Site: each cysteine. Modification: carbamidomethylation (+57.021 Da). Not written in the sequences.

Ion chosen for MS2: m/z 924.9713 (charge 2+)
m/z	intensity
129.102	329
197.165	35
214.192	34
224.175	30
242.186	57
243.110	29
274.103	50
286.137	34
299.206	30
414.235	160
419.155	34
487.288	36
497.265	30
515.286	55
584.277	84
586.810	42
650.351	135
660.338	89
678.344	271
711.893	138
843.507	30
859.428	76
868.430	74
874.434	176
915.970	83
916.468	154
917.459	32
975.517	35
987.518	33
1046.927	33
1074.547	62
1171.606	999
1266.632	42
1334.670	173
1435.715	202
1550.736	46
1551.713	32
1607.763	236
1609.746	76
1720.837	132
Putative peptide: KLGDTYPSISNARNAEL, probability 99%
Modifications: none | Formula: C79H129N23O28 | Theoretical neutral mass: 1847.9377 Da | Mass error: -5.2 ppm | Explained intensity: 77% | Bond coverage: 10 of 16 | From protein: Aminopeptidase B (RNPEP, Q9H4A4) | Location: 555-571 | Species: Homo sapiens | Observed mass: 1847.928 Da | Order not shown by the fragments: S10-E16
Peak labels: 1171.606 (y11), 678.344 (b6), 1607.763 (y15), 1435.715 (y13), 874.434 (y8), 1334.670 (y12), 414.235 (b4), 916.468 (precursor-17^2), 650.351 (a6), 1720.837 (y16), 660.338 (b6-18), 915.970 (precursor-18^2), 859.428 (b16^2), 1074.547 (y10), 242.186 (b2), 515.286 (b5), 274.103 (internal GDT), 1550.736 (y14), 487.288 (a5), 975.517 (b9), 214.192 (a2), 286.137 (internal LGD), 987.518 (y9), 299.206 (b3), 497.265 (b5-18), 224.175 (b2-18)

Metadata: In terms of species, the sample is from Homo sapiens. MS2 fragmentation method: HCD.